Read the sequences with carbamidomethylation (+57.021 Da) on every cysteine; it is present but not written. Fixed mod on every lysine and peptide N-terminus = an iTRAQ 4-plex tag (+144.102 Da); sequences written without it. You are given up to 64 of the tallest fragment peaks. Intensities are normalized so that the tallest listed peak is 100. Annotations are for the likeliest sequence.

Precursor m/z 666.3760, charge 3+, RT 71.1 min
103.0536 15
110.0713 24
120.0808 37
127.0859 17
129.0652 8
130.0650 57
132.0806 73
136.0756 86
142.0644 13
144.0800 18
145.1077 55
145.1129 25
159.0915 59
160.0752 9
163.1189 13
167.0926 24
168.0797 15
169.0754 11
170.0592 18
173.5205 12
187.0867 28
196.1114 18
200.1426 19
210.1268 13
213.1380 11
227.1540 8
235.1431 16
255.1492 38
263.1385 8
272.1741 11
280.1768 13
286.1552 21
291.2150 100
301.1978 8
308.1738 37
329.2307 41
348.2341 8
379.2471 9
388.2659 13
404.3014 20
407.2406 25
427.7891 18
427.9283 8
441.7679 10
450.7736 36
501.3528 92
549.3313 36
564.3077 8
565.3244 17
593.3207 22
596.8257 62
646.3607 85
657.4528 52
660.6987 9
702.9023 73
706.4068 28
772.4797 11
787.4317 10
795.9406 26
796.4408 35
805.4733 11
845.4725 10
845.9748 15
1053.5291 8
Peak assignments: 136.08 immonium Y, 145.11 intact tag, 159.09 immonium W, 235.14 internal VY-CO, 263.14 internal VY, 280.18 a1, 286.16 internal VW, 291.22 y1, 308.17 b1, 329.23 y4++, 379.25 a2, 404.30 y2, 407.24 b2, 441.77 y6-H2O++, 450.77 y6++, 501.35 y3, 565.32 a3, 593.32 b3, 596.83 y8++, 646.36 y9++, 657.45 y4, 660.70 prec-NH3+++, 702.90 y10++, 706.41 b4, 772.48 y5, 787.43 y11-NH3++, 795.94 y11++, 796.44 y11++ isotope, 805.47 b5, 845.47 y12++, 845.97 y12++ isotope
Sequence: YVWLVYEQDRPLK
Confidence: high, 99%
PTMs: only the fixed ones
Share of listed intensity explained: 63%
Protein match: Phosphatidylethanolamine-binding protein 1 (PEBP1, P30086)
Location: 120-132
Taxon: Homo sapiens
Order not fixed by the main ion series: Y6-E7

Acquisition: The sample is from Homo sapiens. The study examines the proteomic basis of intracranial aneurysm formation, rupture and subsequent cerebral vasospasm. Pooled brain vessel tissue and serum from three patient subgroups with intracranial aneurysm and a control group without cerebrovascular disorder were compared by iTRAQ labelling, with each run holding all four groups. Pooled tissue disrupted in liquid nitrogen, lysed in 0.5% SDS/100 mM TEAB, BCA assay; serum pooled and depleted with MARS-14 column; iTRAQ labelling; LC-MS/MS on LTQ Orbitrap. The sample: material: brain vessel tissue; groups in itraq mix: control and three intracranial aneurysm subgroups (pooled). The digesting enzyme was trypsin. Which instrument and fragmentation? LTQ Orbitrap and HCD.